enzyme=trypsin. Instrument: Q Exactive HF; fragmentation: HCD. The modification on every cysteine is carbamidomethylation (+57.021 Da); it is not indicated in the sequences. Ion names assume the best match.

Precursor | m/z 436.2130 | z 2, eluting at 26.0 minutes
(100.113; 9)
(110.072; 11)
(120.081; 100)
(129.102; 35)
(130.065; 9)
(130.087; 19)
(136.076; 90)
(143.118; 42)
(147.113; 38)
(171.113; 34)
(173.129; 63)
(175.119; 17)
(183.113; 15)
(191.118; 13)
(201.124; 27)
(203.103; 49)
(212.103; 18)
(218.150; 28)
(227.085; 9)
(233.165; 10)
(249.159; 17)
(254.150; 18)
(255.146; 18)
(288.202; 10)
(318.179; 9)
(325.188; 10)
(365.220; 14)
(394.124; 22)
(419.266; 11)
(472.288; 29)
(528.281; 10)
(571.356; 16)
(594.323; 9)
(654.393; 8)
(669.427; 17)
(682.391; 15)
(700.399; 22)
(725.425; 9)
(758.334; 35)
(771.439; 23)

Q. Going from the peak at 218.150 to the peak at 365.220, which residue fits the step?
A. The separation is 147.070, consistent with phenylalanine (F) at residue mass 147.068.

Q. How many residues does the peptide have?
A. The peptide has 7 residues.

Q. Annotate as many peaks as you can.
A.
147.113 → y1
218.150 → y2
365.220 → y3
528.281 → y4
758.334 → y6
129.102 → y1-H2O
130.087 → y1-NH3
201.124 → a2
394.124 → int. DDY
120.081 → immonium F
136.076 → immonium Y

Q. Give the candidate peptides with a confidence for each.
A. IDDYFAK [almost certain, 99%]

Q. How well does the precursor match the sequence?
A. Theoretical m/z = 436.2134, thus error = -1.0 ppm.